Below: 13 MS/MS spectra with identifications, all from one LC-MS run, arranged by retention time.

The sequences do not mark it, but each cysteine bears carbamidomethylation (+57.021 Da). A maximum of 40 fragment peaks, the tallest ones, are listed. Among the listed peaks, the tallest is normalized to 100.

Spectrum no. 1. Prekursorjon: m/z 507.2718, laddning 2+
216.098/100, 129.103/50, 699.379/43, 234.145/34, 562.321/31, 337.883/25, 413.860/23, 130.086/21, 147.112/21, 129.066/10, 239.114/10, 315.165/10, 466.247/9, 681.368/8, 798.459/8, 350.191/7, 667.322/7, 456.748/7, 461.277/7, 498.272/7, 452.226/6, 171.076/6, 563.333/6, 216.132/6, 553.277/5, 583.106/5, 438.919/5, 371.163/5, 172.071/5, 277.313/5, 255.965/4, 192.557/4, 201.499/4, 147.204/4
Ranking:
#1 TNVHTGGISK | confident, 99%
Peak identities:
ion	m/z
y1	147.112
y2	234.145
y5	461.277
y6	562.321
y7	699.379
y7(2+)	350.191
y8	798.459
y9(2+)	456.748
b2	216.098
b3	315.165
b4	452.226
b5	553.277
b7	667.322
y1-H2O	129.103
y1-NH3	130.086
y2-H2O	216.132
y7-H2O	681.368
p-H2O(2+)	498.272
internal HT	239.114

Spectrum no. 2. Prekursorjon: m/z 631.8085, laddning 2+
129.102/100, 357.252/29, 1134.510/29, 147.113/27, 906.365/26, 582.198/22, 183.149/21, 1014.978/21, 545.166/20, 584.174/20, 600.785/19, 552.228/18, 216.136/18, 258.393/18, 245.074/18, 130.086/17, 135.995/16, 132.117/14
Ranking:
#1 KSEDESTEPIK | probable, 90%
Peak identities:
ion	m/z
y1	147.113
y3	357.252
y10	1134.510
b2	216.136
b8	906.365
y1-H2O	129.102
y1-NH3	130.086

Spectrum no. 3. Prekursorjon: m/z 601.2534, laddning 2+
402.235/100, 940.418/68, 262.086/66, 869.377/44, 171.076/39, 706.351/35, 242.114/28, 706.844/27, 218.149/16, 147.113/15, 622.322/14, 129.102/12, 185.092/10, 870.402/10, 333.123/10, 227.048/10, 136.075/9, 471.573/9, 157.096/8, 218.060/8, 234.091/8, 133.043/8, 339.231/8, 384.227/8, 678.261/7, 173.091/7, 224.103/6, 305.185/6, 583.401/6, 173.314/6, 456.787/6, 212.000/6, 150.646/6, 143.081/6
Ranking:
#1 TCASCGYPSAK | confident, 99%
Peak identities:
ion	m/z
y1	147.113
y2	218.149
y3	305.185
y4	402.235
y6	622.322
y8	869.377
y9	940.418
b2	262.086
b3	333.123
y1-H2O	129.102
y4-H2O	384.227
a2	234.091
internal PS-CO	157.096
internal PS	185.092
internal CG	218.060
Imm-C(cam)	133.043
Imm-Y	136.075

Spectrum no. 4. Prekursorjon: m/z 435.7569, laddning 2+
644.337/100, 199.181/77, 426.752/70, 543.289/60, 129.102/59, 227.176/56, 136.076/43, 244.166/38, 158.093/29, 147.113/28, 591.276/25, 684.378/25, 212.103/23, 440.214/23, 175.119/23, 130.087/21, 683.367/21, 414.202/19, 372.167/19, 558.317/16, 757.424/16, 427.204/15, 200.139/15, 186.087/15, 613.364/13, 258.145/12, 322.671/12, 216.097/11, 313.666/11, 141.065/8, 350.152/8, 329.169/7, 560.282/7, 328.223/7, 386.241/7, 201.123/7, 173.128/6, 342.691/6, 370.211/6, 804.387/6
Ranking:
#1 ILTPNNAK | probable, 95%
Peak identities:
ion	m/z
y1	147.113
y5	543.289
y6	644.337
y6(2+)	322.671
y7	757.424
b2	227.176
b3	328.223
y1-H2O	129.102
y1-NH3	130.087
y2-H2O	200.139
y2-NH3	201.123
y6-H2O(2+)	313.666
y7-H2O(2+)	370.211
a2	199.181
p-H2O(2+)	426.752
internal NA-CO	158.093
internal NA	186.087
internal PN	212.103

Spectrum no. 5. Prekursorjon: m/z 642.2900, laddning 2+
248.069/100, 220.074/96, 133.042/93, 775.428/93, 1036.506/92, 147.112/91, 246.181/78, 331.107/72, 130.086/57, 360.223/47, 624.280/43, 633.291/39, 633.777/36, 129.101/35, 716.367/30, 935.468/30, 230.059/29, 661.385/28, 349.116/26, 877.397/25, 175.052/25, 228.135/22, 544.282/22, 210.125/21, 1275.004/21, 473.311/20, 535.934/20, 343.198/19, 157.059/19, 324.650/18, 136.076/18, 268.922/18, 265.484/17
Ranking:
#1 CSTCNSTLNVK | confident, 99%
Peak identities:
ion	m/z
y1	147.112
y2	246.181
y3	360.223
y4	473.311
y6	661.385
y7	775.428
y9	1036.506
b2	248.069
b3	349.116
y1-H2O	129.101
y1-NH3	130.086
y3-NH3	343.198
b2-H2O	230.059
b3-H2O	331.107
a1	133.042
a2	220.074
p-NH3(2+)	633.777
internal LN	228.135

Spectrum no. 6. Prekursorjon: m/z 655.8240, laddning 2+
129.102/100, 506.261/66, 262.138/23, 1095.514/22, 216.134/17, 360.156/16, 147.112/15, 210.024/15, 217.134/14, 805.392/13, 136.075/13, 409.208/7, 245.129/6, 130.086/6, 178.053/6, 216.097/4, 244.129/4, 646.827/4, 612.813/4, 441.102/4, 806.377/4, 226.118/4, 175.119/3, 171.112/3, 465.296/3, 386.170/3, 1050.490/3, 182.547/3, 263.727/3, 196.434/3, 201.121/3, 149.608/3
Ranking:
#1 SKGGTCTIPFDK | probable, 90%
Peak identities:
ion	m/z
y1	147.112
y2	262.138
y3	409.208
y4	506.261
y10	1095.514
b2	216.134
b8	805.392
y1-H2O	129.102
y1-NH3	130.086
y2-H2O	244.129
p-H2O(2+)	646.827
internal GGT	216.097
internal PF-CO	217.134
internal PF	245.129
internal PFD	360.156

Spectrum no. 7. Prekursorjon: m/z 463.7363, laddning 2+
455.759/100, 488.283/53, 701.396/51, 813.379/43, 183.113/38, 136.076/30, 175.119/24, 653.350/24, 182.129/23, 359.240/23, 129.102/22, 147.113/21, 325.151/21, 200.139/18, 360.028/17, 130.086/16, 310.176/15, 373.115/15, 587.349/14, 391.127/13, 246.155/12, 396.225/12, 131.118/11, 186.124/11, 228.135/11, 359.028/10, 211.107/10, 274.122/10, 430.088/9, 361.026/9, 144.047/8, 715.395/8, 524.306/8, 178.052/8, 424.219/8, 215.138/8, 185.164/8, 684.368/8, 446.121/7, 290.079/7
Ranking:
#1 ICETIYK | probable, 95%
Peak identities:
ion	m/z
y1	147.113
y2	310.176
y4	524.306
y5	653.350
y6	813.379
b2	274.122
y1-H2O	129.102
y1-NH3	130.086
internal CET-H2O	373.115
internal CET	391.127
Imm-Y	136.076

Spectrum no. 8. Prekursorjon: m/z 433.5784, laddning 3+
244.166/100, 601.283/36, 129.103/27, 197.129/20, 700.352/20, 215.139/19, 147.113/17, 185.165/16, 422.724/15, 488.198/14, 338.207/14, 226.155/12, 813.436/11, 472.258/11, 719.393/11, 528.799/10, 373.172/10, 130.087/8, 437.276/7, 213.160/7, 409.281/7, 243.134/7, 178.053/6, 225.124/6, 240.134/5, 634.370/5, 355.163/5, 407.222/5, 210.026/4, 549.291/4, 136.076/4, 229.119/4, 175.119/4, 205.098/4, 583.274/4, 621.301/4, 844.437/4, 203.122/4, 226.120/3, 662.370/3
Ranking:
#1 ELLVLDEKDPK | confident, 99%
Peak identities:
ion	m/z
y1	147.113
y2	244.166
y7	844.437
y7(2+)	422.724
y8(2+)	472.258
y9(2+)	528.799
b2	243.134
y1-H2O	129.103
y1-NH3	130.087
y2-H2O	226.155
b2-H2O	225.124
b3-H2O	338.207
b4-H2O	437.276
a2	215.139
internal LV-CO	185.165
internal LV	213.160
internal LD	229.119
internal DEK-H2O	355.163
internal DEK	373.172
internal DEKD	488.198

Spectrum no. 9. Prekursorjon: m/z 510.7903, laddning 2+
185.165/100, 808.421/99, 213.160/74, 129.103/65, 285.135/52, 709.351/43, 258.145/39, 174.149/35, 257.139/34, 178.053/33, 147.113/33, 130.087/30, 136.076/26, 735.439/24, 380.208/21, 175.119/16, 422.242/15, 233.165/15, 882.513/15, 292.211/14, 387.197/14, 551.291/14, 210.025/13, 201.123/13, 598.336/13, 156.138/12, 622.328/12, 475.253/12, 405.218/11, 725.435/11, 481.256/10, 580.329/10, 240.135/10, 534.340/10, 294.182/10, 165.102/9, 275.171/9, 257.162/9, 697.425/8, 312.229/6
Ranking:
#1 LVVSFAQEK | probable, 90%
#2 LVVSFAEQK | unlikely, 5%
Peak identities (first sequence):
ion	m/z
y1	147.113
y4	475.253
y6	709.351
y7	808.421
b2	213.160
b3	312.229
y1-H2O	129.103
y1-NH3	130.087
y2-H2O	258.145
a2	185.165
Likely co-fragmented peptide: HFLTVFQK [z=2] - y2 275.171, b2 285.135, y3 422.242, b5 598.336, y6 735.439, y7 882.513

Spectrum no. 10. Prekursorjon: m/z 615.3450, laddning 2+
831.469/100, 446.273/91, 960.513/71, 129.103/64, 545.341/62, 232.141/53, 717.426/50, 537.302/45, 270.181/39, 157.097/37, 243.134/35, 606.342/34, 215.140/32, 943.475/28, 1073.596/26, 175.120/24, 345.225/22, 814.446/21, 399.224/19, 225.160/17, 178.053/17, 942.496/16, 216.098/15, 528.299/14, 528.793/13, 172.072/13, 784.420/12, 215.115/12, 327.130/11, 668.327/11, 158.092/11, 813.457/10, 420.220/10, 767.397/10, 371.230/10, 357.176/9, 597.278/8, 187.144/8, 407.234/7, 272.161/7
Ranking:
#1 GVLENTAVTIGR | confident, 99%
Peak identities:
ion	m/z
y1	175.120
y2	232.141
y3	345.225
y4	446.273
y5	545.341
y7	717.426
y8	831.469
y9	960.513
y10	1073.596
y10(2+)	537.302
b2	157.097
b3	270.181
b4	399.224
b8	784.420
y1-NH3	158.092
y2-NH3	215.115
y8-H2O	813.457
y8-NH3	814.446
y8-H2O(2+)	407.234
y9-H2O	942.496
y10-H2O(2+)	528.299
y10-NH3(2+)	528.793
b7-NH3	668.327
b8-NH3	767.397
a2	129.103
a4	371.230
p-H2O(2+)	606.342
internal TI-CO	187.144
internal TI	215.140
internal NT	216.098
internal LE	243.134
internal TAV	272.161
internal LEN	357.176

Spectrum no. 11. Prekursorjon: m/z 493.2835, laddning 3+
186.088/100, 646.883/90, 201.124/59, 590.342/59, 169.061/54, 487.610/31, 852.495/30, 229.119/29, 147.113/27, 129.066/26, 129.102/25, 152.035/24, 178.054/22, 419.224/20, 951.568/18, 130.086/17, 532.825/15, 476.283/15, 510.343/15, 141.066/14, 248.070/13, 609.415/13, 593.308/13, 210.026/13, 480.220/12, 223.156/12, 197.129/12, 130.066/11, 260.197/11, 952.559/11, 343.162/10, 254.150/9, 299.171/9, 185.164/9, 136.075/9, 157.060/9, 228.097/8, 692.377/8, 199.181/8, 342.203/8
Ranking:
#1 GQIDIVNEVHIIK | confident, 99%
Peak identities:
ion	m/z
y1	147.113
y2	260.197
y4	510.343
y5	609.415
y7	852.495
y8	951.568
y8(2+)	476.283
y9(2+)	532.825
y10(2+)	590.342
y11(2+)	646.883
b2	186.088
b3	299.171
y1-H2O	129.102
y1-NH3	130.086
b2-NH3	169.061
p-NH3(3+)	487.610
internal ID-CO	201.124
internal ID	229.119
internal IDI	342.203
internal VNE	343.162
internal NEVH	480.220

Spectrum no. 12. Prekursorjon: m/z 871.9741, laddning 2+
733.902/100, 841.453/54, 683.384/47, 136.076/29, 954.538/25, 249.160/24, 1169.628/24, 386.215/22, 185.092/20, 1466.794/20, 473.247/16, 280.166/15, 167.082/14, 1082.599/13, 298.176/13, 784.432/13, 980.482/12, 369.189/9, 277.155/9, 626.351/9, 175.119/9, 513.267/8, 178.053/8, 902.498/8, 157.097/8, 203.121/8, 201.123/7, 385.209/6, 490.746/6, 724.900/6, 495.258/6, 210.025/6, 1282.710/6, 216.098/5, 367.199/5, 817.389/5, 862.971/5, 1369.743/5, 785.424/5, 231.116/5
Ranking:
#1 YIPSLSQIGTPLSPNR | confident, 99%
Peak identities:
ion	m/z
y1	175.119
y3	386.215
y4	473.247
y6	683.384
y7	784.432
y8	841.453
y9	954.538
y10	1082.599
y11	1169.628
y12	1282.710
y13	1369.743
y14	1466.794
y14(2+)	733.902
b2	277.155
b8	902.498
y3-NH3	369.189
y14-H2O(2+)	724.900
a2	249.160
p-H2O(2+)	862.971
internal PS-CO	157.097
internal PS-H2O	167.082
internal PS	185.092
internal SL	201.123
internal SQ	216.098
internal IPS-H2O	280.166
internal IPS	298.176
internal PSLS	385.209
internal PSLSQ	513.267
internal PSLSQI	626.351
Imm-Y	136.076

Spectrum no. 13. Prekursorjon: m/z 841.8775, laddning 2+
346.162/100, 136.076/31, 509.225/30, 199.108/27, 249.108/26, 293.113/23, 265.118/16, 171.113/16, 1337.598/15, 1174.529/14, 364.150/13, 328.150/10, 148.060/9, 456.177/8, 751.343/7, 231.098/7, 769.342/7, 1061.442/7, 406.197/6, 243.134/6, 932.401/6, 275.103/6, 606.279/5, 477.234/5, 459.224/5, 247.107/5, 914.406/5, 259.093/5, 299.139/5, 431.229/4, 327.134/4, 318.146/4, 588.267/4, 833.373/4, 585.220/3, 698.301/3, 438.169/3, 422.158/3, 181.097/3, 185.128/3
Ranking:
#1 EYAIEYYEIYPTE | confident, 99%
Peak identities:
ion	m/z
y1	148.060
y2	249.108
y3	346.162
y4	509.225
y6	751.343
y7	914.406
b2	293.113
b3	364.150
b4	477.234
b5	606.279
b6	769.342
b7	932.401
b8	1061.442
b9	1174.529
b10	1337.598
y2-H2O	231.098
y3-H2O	328.150
b2-H2O	275.103
b4-H2O	459.224
b5-H2O	588.267
a2	265.118
p-NH3(2+)	833.373
internal PT-CO	171.113
internal PT-H2O	181.097
internal AI	185.128
internal PT	199.108
internal IE	243.134
internal YY-CO	299.139
internal YY	327.134
internal IEY	406.197
internal EYY-H2O	438.169
internal EYY	456.177
internal EYYE	585.220
Imm-Y	136.076

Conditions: Organism(s): Dictyostelium discoideum. Proteolysis was carried out with trypsin. Run on Q Exactive Plus, fragmented with HCD.